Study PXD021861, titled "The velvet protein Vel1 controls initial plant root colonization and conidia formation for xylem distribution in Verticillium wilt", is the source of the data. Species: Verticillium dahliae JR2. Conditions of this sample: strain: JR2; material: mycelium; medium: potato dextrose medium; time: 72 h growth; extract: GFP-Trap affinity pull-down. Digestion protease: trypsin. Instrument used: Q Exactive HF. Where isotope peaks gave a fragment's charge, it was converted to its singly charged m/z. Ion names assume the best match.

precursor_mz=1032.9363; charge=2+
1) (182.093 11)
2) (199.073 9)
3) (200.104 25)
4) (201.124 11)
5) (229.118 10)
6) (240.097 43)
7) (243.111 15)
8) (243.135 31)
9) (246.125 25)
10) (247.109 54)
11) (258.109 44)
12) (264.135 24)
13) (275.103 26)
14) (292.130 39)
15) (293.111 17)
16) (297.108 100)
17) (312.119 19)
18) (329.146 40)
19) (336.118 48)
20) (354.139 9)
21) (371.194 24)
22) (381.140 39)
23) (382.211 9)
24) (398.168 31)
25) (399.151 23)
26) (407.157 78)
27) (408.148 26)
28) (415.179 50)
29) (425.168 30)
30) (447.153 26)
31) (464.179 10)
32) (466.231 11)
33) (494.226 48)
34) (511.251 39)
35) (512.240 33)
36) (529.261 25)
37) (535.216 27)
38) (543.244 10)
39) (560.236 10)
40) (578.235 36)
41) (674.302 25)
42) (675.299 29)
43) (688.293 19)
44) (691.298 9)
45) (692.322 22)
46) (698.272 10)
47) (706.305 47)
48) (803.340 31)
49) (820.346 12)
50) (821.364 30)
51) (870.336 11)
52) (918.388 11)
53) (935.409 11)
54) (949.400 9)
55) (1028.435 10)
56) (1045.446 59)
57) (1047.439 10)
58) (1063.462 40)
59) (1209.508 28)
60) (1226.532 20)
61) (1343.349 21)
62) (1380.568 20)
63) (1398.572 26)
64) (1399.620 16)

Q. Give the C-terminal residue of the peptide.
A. D = aspartate.

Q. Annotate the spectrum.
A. y2 +YD = 297.108, y3 +Q = 425.168, b2 +QA = 200.104, b3 +E = 329.146, b5 +SL = 529.261, b6 +Y = 692.322, b7 +E = 821.364, b8 +N = 935.409, b9 +Q = 1063.462, b10 +Y = 1226.532, b12 +GD = 1398.572, y3-H2O = 407.157, b2-H2O = 182.093, b3-NH3 = 312.119, b4-H2O = 398.168, b4-NH3 = 399.151, b5-H2O = 511.251, b5-NH3 = 512.240, b6-H2O = 674.302, b6-NH3 = 675.299, b8-NH3 = 918.388, b9-H2O = 1045.446, b10-NH3 = 1209.508, b12-H2O = 1380.568, internal SL = 201.124, internal DL = 229.118, internal EQ-H2O = 240.097, internal NQ = 243.111, internal LE = 243.135, internal EQ = 258.109, internal QY-CO = 264.135, internal YE-H2O = 275.103, internal QY = 292.130, internal YE = 293.111, internal YGD = 336.118, internal LEQ = 371.194, internal GDLE = 415.179, internal QYGD = 464.179, internal YENQ = 535.216

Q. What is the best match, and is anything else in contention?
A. QAESLYENQYGDLEQYD
Probability correct: 99%

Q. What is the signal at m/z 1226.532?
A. The peak at m/z 1226.532 is assigned to b10, which represents the first 10 residues (QAESLYENQY), charge 1+.

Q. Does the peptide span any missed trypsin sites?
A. None.

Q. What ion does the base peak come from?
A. m/z 297.108 is labelled y2, which refers to the last 2 residues (YD), charge 1+.